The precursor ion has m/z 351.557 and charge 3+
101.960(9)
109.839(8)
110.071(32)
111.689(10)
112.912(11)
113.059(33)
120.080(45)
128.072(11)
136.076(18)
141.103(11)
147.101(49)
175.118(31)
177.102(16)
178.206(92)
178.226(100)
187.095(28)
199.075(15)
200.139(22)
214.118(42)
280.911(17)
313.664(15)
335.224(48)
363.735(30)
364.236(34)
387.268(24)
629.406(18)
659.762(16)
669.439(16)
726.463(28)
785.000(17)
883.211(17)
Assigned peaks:
b2: 214.118
y1: 175.118
y5^2: 363.735
y5: 726.463
y3: 387.268
y4: 629.406
Candidate: VNIPK(+114.04)VLR [99%]
Elemental formula: C47H85N15O12
Calculated monoisotopic mass: 1051.6502 Da
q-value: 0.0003
Measured neutral mass: 1051.649 Da
Order not fixed by the main ion series: V1-N2, V6-L7

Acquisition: Sample organism: Homo sapiens. Conditions of this sample: strain: HEK293T; material: cells; genotype: mysterin RING finger mutant (H4014N) overexpression; extract: K-ε-GG ubiquitin remnant peptide enrichment. Digestion of the proteins employed trypsin. These are HCD spectra acquired on Orbitrap Fusion Lumos.